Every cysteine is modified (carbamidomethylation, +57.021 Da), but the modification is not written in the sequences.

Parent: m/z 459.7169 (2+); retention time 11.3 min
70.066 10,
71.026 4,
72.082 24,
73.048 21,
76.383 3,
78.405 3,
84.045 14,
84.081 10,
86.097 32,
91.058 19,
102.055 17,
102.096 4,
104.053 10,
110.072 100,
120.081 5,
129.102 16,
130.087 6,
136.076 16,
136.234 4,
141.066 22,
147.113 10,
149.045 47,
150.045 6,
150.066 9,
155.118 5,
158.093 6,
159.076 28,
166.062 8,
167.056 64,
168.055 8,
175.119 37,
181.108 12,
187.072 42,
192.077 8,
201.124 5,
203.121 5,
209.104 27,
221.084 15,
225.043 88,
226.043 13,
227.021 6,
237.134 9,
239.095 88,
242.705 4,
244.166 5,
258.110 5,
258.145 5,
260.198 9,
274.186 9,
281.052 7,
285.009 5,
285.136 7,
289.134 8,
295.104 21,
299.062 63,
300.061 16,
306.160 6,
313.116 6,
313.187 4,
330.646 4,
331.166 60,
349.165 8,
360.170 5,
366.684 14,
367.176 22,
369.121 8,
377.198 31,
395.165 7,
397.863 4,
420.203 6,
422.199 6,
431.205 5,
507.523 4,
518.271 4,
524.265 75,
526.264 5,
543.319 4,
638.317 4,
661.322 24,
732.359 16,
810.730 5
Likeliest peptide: GEAHFAMR
Probability correct: 0.99
Molecular formula: C39H59N13O11S
Theoretical neutral mass: 917.4178 Da
Explained intensity: 39%
Bonds covered: 7 of 7
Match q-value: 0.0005
Observed mass: 917.419 Da
Order not fixed by the main ion series: none
Fragment ions: 175.119 -> y1 +R, 306.160 -> y2 +M, 377.198 -> y3 +A, 524.265 -> y4 +F, 661.322 -> y5 +H, 331.166 -> y5^2, 732.359 -> y6 +A, 366.684 -> y6^2, 431.205 -> y7^2 +E, 187.072 -> b2 +GE, 258.110 -> b3 +A, 395.165 -> b4 +H, 158.093 -> y1-17, 289.134 -> y2-17, 360.170 -> y3-17, 422.199 -> y7-18^2, 159.076 -> a2, 367.176 -> a4, 84.045 -> imm E-18, 102.055 -> imm E, 104.053 -> imm M, 110.072 -> imm H, 120.081 -> imm F

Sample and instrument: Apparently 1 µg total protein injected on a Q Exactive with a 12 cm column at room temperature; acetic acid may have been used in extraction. The peptides come from proteins digested with trypsin. Which fragmentation method? HCD.